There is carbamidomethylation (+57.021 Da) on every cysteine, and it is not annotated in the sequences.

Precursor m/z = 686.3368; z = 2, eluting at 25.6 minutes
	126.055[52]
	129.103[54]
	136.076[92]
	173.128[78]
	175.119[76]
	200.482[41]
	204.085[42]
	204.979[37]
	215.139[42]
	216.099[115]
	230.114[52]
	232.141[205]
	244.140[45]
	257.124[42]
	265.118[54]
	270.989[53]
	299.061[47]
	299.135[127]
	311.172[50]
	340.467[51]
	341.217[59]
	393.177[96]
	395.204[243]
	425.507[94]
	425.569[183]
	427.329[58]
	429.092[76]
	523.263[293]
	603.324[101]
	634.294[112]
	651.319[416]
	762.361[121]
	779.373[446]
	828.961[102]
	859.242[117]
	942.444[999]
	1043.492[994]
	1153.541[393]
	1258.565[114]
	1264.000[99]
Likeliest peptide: ISQTYQQQYGR
Assignment confidence: confident
Chemical formula: C59H90N18O20; Theoretical neutral mass: 1370.6579 Da; Mass error: +0.9 ppm; Explained intensity: 68%; From protein: Annexin A4 (ANXA4, P09525); Protein's organism: Homo sapiens; Observed mass: 1370.659 Da
Identified fragments: {"y1 +R": 175.119, "y2 +G": 232.141, "y3 +Y": 395.204, "y4 +Q": 523.263, "y5 +Q": 651.319, "y7 +YQ": 942.444, "y8 +T": 1043.492, "y5-NH3": 634.294, "y6-NH3": 762.361, "y9-H2O": 1153.541, "b3-H2O": 311.172, "a2": 173.128, "int(SQ)": 216.099, "int(QT)": 230.114, "int(QQ)": 257.124, "int(TY)": 265.118, "int(QTY)": 393.177, "imm Y": 136.076}

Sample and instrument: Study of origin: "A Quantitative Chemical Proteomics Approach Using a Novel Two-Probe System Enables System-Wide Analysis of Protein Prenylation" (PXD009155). Species listed for the study: Homo sapiens and Mus musculus. The protease used was trypsin. The instrument in this experiment was Q Exactive.